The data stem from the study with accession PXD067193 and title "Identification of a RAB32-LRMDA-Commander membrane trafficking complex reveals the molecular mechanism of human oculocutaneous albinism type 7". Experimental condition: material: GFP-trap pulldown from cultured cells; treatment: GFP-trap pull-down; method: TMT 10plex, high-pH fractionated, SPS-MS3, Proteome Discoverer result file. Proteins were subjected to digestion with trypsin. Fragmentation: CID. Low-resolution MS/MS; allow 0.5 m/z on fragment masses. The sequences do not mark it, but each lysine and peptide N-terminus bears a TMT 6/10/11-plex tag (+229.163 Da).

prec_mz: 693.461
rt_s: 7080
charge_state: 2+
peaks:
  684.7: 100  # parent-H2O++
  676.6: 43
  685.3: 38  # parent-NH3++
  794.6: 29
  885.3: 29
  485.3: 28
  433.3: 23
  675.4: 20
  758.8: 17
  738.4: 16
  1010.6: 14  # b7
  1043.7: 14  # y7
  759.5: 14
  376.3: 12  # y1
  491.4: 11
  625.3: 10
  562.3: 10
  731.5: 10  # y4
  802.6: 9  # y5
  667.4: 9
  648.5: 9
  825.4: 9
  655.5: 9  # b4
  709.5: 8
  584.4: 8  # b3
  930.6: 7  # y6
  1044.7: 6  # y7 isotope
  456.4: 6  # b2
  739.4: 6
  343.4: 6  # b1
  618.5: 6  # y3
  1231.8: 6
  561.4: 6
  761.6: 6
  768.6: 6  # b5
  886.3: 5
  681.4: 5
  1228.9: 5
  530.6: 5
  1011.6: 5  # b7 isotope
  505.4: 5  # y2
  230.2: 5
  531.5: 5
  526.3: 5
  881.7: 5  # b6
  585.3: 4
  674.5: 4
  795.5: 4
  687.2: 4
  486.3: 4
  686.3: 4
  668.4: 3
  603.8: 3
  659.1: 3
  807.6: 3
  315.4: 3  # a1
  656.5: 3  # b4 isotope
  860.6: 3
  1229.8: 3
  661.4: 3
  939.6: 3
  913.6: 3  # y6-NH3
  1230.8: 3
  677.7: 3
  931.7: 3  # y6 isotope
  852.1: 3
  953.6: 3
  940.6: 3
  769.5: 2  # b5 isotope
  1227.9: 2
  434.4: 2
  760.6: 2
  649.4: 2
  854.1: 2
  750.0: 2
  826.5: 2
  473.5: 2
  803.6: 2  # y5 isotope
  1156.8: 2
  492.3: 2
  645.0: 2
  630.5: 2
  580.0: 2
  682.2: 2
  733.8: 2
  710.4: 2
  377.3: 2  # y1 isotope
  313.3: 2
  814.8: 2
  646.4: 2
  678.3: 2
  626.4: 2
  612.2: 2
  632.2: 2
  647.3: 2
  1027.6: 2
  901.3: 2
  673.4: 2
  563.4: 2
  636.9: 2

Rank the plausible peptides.
ILQALLEK
P(correct): 99%
Other candidates: none

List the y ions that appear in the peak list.
y1, y2, y3, y4, y5, y6 and y7.

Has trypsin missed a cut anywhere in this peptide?
No.

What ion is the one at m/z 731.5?
What appears at m/z 731.5 is y4, namely the last 4 residues (LLEK), charge 1+.